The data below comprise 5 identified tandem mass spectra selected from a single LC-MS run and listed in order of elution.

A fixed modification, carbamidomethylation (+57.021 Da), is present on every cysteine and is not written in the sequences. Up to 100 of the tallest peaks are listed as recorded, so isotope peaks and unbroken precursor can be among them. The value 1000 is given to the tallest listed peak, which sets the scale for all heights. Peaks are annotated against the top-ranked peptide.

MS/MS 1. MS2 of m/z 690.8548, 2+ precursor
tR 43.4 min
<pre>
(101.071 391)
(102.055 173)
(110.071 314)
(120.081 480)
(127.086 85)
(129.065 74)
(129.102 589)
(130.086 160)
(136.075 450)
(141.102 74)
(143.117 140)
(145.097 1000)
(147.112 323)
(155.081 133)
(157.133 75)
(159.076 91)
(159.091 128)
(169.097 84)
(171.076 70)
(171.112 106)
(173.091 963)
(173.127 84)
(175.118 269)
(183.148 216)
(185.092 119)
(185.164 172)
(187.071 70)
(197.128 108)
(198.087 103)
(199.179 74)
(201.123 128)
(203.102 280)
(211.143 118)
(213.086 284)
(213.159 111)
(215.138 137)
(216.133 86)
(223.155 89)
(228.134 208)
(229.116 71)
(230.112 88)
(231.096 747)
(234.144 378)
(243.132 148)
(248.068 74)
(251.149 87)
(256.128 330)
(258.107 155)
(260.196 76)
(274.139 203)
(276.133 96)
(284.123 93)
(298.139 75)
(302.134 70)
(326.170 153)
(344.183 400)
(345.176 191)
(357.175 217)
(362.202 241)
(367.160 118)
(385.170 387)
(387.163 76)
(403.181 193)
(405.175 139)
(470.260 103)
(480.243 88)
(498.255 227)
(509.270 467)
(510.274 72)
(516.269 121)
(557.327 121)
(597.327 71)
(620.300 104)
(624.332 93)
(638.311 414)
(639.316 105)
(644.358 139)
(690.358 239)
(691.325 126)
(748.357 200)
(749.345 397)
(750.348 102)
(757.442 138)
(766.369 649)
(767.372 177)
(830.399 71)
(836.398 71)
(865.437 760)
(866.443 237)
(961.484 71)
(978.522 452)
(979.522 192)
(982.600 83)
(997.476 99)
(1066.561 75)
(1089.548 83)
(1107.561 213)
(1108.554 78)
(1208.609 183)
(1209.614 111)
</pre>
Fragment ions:
- imm Q, 101.071
- imm E, 102.055
- imm F, 120.081
- y1-18, 129.102
- y1-17, 130.086
- a2, 145.097
- y1, 147.112
- b2-18, 155.081
- b2, 173.091
- internal LV-28, 185.164
- internal TE-28, 203.102
- internal TE-18, 213.086
- internal LV, 213.159
- internal EL-28, 215.138
- y2-18, 216.133
- internal VQ, 228.134
- internal QE-28, 230.112
- internal TE, 231.096
- y2, 234.144
- internal EL, 243.132
- b3-18, 256.128
- internal QE, 258.107
- b3, 274.139
- internal FQ, 276.133
- internal ATE-18, 284.123
- internal ATE, 302.134
- internal TEL-18, 326.170
- internal TEL, 344.183
- y3-17, 345.176
- internal VQE, 357.175
- y3, 362.202
- b4-18, 385.170
- internal QEF-18, 387.163
- b4, 403.181
- internal QEF, 405.175
- internal ELVQ, 470.260
- b5-18, 498.255
- y4, 509.270
- y4 isotope, 510.274
- b5, 516.269
- b6-18, 597.327
- y5-18, 620.300
- y5, 638.311
- y5 isotope, 639.316
- y6-18, 748.357
- y6-17, 749.345
- y6-17 isotope, 750.348
- y6, 766.369
- y6 isotope, 767.372
- y7, 865.437
- y7 isotope, 866.443
- y8, 978.522
- y8 isotope, 979.522
- y9-18, 1089.548
- y9, 1107.561
- y10, 1208.609
- y10 isotope, 1209.614
What it could be:
- TATELVQEFQSK 99%
Calculated mass: 1379.6933 Da
Bonds covered: 10 of 11
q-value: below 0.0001
Protein's organism: Phaeodactylum tricornutum
Precursor neutral mass: 1379.695 Da

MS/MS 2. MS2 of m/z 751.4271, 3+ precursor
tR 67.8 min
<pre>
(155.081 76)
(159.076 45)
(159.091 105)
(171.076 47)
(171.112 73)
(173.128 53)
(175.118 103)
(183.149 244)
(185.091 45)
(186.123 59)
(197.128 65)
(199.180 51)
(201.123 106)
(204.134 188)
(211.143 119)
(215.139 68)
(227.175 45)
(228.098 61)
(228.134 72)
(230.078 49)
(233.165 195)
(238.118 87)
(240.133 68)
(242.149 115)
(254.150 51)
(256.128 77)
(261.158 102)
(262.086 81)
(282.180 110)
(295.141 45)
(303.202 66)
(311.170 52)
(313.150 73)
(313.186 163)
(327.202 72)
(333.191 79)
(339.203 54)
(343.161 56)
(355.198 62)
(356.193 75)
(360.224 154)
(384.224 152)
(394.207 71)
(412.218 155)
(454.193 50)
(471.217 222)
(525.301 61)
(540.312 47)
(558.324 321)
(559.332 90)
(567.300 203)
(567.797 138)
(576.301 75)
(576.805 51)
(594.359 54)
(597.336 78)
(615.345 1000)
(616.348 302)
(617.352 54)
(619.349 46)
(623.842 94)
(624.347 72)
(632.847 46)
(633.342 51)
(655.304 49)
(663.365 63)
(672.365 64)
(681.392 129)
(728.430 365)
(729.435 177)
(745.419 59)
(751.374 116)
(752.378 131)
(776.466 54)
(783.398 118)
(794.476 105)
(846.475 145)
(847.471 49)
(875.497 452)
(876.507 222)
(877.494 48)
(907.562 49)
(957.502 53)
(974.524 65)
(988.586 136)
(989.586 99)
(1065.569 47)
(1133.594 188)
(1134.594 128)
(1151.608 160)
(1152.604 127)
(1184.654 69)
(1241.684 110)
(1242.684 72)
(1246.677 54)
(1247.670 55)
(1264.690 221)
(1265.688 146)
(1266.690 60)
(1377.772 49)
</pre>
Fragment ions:
- internal GP, 155.081
- internal AS, 159.076
- internal GL, 171.112
- internal SL-28, 173.128
- internal PI-28, 183.149
- internal PS, 185.091
- y2-18, 186.123
- internal LI-28, 199.180
- internal SL, 201.123
- y2, 204.134
- internal PI, 211.143
- internal LI, 227.175
- internal LN, 228.134
- internal ND, 230.078
- internal IF-28, 233.165
- internal GPT-18, 238.118
- b3, 242.149
- internal GPT, 256.128
- internal IF, 261.158
- internal PIA, 282.180
- y3, 303.202
- internal GPTG, 313.150
- internal PSK, 313.186
- internal LND, 343.161
- internal PTGV, 355.198
- b4, 356.193
- y4, 360.224
- internal PTGVG, 412.218
- b5-17, 454.193
- b5, 471.217
- y6-18, 540.312
- y6, 558.324
- y6 isotope, 559.332
- b12-18^2, 567.300
- b12-18^2 isotope, 567.797
- b12^2, 576.301
- b12^2 isotope, 576.805
- internal PSKPIA, 594.359
- y7-18, 597.336
- y7, 615.345
- y7 isotope, 616.348
- y7 2nd isotope, 617.352
- b13-18^2, 623.842
- b13-18^2 isotope, 624.347
- b13^2, 632.847
- b7, 655.304
- y8, 728.430
- y8 isotope, 729.435
- precursor-18^3, 745.419
- b8, 783.398
- y9, 875.497
- y9 isotope, 876.507
- y10, 988.586
- y10 isotope, 989.586
- b12-18, 1133.594
- b12-18 isotope, 1134.594
- b12, 1151.608
- b12 isotope, 1152.604
- b13-18, 1246.677
- b13-17, 1247.670
- b13, 1264.690
- b13 isotope, 1265.688
- b13 2nd isotope, 1266.690
- b14, 1377.772
What it could be:
- AGLNDPSKPIASLIFLGPTGVGK 99%
Calculated mass: 2251.2576 Da
Bonds covered: 14 of 22
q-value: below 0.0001
Protein's organism: Phaeodactylum tricornutum
Precursor neutral mass: 2251.259 Da

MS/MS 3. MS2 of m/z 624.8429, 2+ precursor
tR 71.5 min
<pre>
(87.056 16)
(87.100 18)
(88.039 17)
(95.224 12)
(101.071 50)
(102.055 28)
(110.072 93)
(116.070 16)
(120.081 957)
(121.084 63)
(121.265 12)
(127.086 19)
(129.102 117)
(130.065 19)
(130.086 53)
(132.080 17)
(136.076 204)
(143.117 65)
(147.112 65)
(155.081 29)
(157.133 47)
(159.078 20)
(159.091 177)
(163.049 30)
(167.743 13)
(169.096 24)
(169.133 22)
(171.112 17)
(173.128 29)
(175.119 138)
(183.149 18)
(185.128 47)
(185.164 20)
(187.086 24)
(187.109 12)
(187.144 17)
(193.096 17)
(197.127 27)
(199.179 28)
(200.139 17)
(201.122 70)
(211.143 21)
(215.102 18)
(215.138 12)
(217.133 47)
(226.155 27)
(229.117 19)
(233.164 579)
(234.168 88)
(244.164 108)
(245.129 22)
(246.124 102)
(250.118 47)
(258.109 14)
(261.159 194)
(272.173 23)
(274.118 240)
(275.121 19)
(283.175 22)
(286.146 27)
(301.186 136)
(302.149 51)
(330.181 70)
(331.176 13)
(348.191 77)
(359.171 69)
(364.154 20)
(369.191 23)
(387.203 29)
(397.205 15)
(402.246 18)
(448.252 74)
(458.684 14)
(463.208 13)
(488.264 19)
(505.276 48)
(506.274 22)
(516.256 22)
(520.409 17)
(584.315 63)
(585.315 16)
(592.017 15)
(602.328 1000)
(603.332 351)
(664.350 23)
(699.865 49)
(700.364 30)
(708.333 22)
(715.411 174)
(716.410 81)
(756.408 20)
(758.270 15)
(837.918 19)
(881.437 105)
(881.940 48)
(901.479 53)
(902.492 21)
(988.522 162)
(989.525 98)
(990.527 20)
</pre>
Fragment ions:
- imm F, 120.081
- imm F isotope, 121.084
- internal PG-28, 127.086
- y1-18, 129.102
- y1-17, 130.086
- y1, 147.112
- internal PG, 155.081
- imm W, 159.091
- internal LS-28, 173.128
- internal IP-28, 183.149
- internal LS, 201.122
- internal IP, 211.143
- y2-18, 226.155
- a2, 233.164
- a2 isotope, 234.168
- y2, 244.164
- internal SW-28, 246.124
- b2, 261.159
- internal SW, 274.118
- internal SW isotope, 275.121
- y3-18, 283.175
- y3, 301.186
- internal PGF, 302.149
- b3-18, 330.181
- b3, 348.191
- internal PGFG, 359.171
- internal LSW-18, 369.191
- internal LSW, 387.203
- y4, 448.252
- y5, 505.276
- b4-18, 516.256
- y6, 602.328
- y6 isotope, 603.332
- y7, 715.411
- y7 isotope, 716.410
- y9, 988.522
- y9 isotope, 989.525
- y9 2nd isotope, 990.527
What it could be:
- FLSWIPGFGPK 99%
Calculated mass: 1247.6703 Da
Bonds covered: 9 of 10
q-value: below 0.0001
Protein's organism: Phaeodactylum tricornutum
Precursor neutral mass: 1247.671 Da

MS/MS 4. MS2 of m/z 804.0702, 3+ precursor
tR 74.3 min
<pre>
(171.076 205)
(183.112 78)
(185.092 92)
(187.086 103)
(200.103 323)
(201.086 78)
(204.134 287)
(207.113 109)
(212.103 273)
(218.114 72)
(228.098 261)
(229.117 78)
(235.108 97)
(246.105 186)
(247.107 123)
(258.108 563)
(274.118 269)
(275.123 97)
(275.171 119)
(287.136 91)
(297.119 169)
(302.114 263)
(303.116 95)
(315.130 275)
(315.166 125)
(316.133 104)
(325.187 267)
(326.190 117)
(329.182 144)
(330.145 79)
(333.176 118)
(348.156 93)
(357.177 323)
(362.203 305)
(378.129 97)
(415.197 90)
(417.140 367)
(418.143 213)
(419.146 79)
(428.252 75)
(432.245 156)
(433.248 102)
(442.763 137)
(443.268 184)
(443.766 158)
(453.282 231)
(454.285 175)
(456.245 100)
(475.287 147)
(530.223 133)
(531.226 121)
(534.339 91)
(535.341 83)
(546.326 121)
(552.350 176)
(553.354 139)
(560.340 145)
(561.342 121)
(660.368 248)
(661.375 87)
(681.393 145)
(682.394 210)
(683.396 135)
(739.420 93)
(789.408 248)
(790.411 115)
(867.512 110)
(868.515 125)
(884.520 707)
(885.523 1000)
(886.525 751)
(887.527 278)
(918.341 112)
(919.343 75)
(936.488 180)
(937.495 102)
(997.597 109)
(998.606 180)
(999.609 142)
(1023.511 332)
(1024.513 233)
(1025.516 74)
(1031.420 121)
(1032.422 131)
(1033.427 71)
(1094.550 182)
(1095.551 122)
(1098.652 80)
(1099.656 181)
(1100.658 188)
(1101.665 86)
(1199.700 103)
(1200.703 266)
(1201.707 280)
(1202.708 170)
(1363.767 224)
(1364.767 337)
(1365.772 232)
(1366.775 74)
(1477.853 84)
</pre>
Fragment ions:
- y2, 204.134
- a3, 218.114
- b3-18, 228.098
- b4-18, 315.130
- y3-18, 315.166
- b4-18 isotope, 316.133
- internal LPN, 325.187
- internal LPN isotope, 326.190
- y3, 333.176
- internal DWL, 415.197
- internal WDD, 417.140
- internal WDD isotope, 418.143
- internal WDD 2nd isotope, 419.146
- y4, 432.245
- y8^2, 442.763
- internal PNLK, 453.282
- internal DDWL, 530.223
- internal PNLKV, 552.350
- y5, 560.340
- internal PNLKVE, 681.393
- y8, 884.520
- y9, 997.597
- y10, 1098.652
- y11, 1199.700
What it could be:
- SGTSWDDWLYTTLPNLKVEGK 99%
Calculated mass: 2409.1852 Da
Bonds covered: 8 of 20
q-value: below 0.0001
Protein's organism: Phaeodactylum tricornutum
Precursor neutral mass: 2409.189 Da
Probably mixed in: GAEVVDFDWGNEASFENALSGAK (3+, m/z 805.04): b3 258.108, y3 275.171, b4 357.177, y4 362.203, b5 456.245, y5 475.287, y6 546.326, y7 660.368, y8 789.408, y10 1023.511, y11 1094.550

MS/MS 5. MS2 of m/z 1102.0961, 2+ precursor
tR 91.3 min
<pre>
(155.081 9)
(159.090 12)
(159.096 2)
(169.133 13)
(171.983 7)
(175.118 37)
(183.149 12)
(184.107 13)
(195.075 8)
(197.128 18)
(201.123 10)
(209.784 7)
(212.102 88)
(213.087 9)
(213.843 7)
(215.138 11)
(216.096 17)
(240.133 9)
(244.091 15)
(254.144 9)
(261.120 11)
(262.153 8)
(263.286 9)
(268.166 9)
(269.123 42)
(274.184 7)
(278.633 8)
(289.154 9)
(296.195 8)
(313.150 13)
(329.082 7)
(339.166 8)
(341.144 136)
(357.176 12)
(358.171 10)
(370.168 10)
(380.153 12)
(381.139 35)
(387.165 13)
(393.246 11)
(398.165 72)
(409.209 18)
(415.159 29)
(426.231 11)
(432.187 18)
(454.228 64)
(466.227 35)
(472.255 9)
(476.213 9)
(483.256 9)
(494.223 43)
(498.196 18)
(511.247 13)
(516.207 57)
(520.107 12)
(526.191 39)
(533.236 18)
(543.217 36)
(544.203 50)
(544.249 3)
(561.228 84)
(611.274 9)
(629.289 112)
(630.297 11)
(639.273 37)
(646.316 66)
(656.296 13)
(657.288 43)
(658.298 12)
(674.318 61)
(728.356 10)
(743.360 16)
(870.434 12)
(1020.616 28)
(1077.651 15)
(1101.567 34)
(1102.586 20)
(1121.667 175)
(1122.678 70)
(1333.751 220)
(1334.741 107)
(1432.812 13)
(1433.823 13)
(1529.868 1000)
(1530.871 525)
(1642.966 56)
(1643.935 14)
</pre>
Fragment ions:
- internal GP, 155.081
- internal PV-28, 169.133
- y1, 175.118
- internal PN-28, 184.107
- internal PV, 197.128
- internal PN, 212.102
- internal PD, 213.087
- internal NE-28, 216.096
- internal NE, 244.091
- internal GPN, 269.123
- y2, 274.184
- internal NEI-18, 339.166
- internal PNE, 341.144
- internal NEI, 357.176
- internal GPNE, 398.165
- internal PVPD, 409.209
- b4-17, 415.159
- b4, 432.187
- internal PNEI, 454.228
- a5, 533.236
- b5-18, 543.217
- b5-17, 544.203
- b5, 561.228
- a6, 646.316
- b6-18, 656.296
- b6-17, 657.288
- b6, 674.318
- b8, 870.434
- y8, 1020.616
- y9, 1121.667
- y9 isotope, 1122.678
- y11, 1333.751
- y12, 1432.812
- y12 isotope, 1433.823
- y13, 1529.868
- y13 isotope, 1530.871
- y14, 1642.966
What it could be:
- YGPNEIPVPDTPLYLLFVR 90%
Calculated mass: 2202.1725 Da
Bonds covered: 9 of 18
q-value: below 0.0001
Protein's organism: Phaeodactylum tricornutum
Precursor neutral mass: 2202.178 Da

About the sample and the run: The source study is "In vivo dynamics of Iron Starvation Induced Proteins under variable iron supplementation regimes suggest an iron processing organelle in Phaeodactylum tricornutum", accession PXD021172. Sample organism: Phaeodactylum tricornutum. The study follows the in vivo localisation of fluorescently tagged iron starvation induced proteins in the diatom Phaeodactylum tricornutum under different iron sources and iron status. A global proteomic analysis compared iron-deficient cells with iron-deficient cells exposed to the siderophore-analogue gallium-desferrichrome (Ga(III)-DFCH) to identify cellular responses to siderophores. The sample: material: cells. Digestion protease: trypsin. Measured on Q Exactive Plus.